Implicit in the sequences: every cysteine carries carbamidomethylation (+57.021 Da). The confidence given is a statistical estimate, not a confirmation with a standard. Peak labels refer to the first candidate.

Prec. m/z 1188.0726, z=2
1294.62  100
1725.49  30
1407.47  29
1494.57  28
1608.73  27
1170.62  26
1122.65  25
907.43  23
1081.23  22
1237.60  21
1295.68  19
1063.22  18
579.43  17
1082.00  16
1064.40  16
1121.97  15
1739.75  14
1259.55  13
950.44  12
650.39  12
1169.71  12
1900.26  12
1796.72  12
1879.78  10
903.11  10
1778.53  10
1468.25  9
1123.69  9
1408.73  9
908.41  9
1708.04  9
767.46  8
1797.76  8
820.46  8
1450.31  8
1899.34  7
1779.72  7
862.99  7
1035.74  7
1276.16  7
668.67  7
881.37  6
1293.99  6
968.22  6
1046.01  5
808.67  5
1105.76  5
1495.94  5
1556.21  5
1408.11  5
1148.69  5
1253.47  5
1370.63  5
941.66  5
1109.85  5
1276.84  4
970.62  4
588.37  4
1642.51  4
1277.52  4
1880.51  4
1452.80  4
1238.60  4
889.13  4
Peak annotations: y5 (579.43); y6 (650.39); y8 (820.46); y9 (907.43); y10 (1035.74); y11 (1122.65); y12 (1237.60); y13 (1294.62); y14 (1407.47); y15 (1494.57); y16 (1608.73); y17 (1739.75); b7 (767.46); b8 (881.37); b9 (968.22); b10 (1081.23); b12 (1253.47); b17 (1725.49); b18 (1796.72); y13-NH3 (1277.52); b10-H2O (1063.22); b18-H2O (1778.53); b19-H2O (1879.78); b9-H2O or y18 2+ (950.44); y9 13C (908.41); y11 13C (1123.69); y12 13C (1238.60); y13 13C (1295.68); b18 13C (1797.76)
Top hit: GVTFACMNSIGDSQSGLATFALK [99%]
Modified residues: only the fixed ones
Chemical formula: C102H163N27O34S2
Theoretical neutral mass: 2374.1297 Da
Error: +0.4 ppm
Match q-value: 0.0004
Organism: Oryza sativa
Residues whose order the peaks leave open: G1-C6, G16-L17, T19-K23

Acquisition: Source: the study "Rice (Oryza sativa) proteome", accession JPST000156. The specimen is from Oryza sativa. The protein sample was treated with trypsin for digestion. MS used: LTQ Orbitrap. The fragment scans are low resolution (about ±0.5 m/z).